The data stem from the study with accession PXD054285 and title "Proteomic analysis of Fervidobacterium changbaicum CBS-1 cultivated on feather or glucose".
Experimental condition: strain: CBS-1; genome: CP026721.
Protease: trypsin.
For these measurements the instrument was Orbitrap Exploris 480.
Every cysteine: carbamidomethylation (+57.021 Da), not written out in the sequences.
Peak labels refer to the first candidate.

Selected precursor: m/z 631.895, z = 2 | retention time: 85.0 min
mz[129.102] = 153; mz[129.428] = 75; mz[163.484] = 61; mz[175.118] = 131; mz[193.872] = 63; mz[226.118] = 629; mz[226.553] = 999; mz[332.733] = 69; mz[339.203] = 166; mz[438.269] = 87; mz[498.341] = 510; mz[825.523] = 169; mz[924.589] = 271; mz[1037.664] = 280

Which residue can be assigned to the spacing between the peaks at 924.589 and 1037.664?
The gap is 113.075, which matches leucine or isoleucine (L/I), residue mass 113.084.

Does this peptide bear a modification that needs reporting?
No modification to report.

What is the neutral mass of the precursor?
The m/z less the proton mass (1.00728), all multiplied by 2, is 1261.775 Da.

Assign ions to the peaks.
175.118 -> y1 | 226.118 -> b2 | 339.203 -> b3 | 438.269 -> b4 | 498.341 -> y4 | 825.523 -> y7 | 924.589 -> y8 | 1037.664 -> y9

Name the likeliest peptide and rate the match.
PQIVIVDPLLR
Est. probability: 0.99
Also possible: none close

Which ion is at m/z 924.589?
m/z 924.589 = y8; the last 8 residues (VIVDPLLR), charge 1+.